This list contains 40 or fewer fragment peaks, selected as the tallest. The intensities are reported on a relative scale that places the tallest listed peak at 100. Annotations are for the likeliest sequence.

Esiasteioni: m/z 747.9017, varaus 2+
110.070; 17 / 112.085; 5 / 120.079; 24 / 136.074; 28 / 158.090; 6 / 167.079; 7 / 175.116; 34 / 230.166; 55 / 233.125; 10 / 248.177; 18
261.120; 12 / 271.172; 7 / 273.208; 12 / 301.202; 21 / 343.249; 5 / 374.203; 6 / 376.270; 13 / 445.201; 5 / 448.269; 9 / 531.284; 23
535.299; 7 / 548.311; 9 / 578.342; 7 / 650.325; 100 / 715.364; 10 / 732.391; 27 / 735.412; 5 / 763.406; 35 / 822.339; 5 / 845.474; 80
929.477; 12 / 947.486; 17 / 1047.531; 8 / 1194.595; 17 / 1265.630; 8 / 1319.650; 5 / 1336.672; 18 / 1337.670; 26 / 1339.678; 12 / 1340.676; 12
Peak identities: y1 at 175.116 | y4 at 548.311 | y6 at 732.391 | y7 at 845.474 | y9 at 1047.531 | y10 at 1194.595 | b1 at 301.202 | b2 at 448.269 | b3 at 535.299 | b4 at 650.325 | b5 at 763.406 | b7 at 947.486 | y1-NH3 at 158.090 | y2-NH3 at 271.172 | y4-NH3 at 531.284 | y6-NH3 at 715.364 | b7-H2O at 929.477 | a1 at 273.208 | a5 at 735.412 | PY-CO internal at 233.125 | PY internal at 261.120 | PYL internal at 374.203 | PSPY internal at 445.201 | imm R-NH3 at 112.085 | imm F at 120.079 | imm Y at 136.074 | intact tag at 230.166
Possible sequences:
1. [+229.1629]-AFSDIPSPYLR - firm
Explained intensity: 79% | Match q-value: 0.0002 | Neutral mass: 1493.789 Da | Order not fixed by the main ion series: P6-S7, P8-L10

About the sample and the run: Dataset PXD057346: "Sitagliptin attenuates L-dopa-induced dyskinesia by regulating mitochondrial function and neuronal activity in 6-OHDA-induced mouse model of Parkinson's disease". Sampled organism(s): Mus musculus. Digestion: trypsin. Fragmentation was carried out by HCD, with Orbitrap Exploris 240 as the instrument.